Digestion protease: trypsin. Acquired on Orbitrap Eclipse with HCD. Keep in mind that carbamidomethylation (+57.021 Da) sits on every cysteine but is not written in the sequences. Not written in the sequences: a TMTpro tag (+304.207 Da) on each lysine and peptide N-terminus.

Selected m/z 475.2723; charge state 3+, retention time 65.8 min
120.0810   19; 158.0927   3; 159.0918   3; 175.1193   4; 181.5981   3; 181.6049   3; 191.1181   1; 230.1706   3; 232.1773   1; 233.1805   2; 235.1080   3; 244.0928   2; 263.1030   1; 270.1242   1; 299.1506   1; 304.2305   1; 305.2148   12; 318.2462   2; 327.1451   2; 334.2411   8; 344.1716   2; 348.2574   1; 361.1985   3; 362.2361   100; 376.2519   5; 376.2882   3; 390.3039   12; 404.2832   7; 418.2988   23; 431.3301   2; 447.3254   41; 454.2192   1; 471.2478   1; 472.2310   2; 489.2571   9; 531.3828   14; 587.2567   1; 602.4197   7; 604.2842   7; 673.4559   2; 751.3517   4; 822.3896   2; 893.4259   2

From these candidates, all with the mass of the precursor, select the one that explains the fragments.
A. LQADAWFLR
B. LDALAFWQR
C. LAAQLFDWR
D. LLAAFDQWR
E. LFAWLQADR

(D)

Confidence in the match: high
Peak annotations: 175.1193 [y1+] | 361.1985 [y2+] | 489.2571 [y3+] | 604.2842 [y4+] | 751.3517 [y5+] | 822.3896 [y6+] | 893.4259 [y7+] | 418.2988 [b1+] | 531.3828 [b2+] | 602.4197 [b3+] | 673.4559 [b4+] | 158.0927 [y1-NH3+] | 344.1716 [y2-NH3+] | 471.2478 [y3-H2O+] | 472.2310 [y3-NH3+] | 587.2567 [y4-NH3+] | 390.3039 [a1+] | 120.0810 [imm(F)] | 159.0918 [imm(W)] | 305.2148 [tag ion]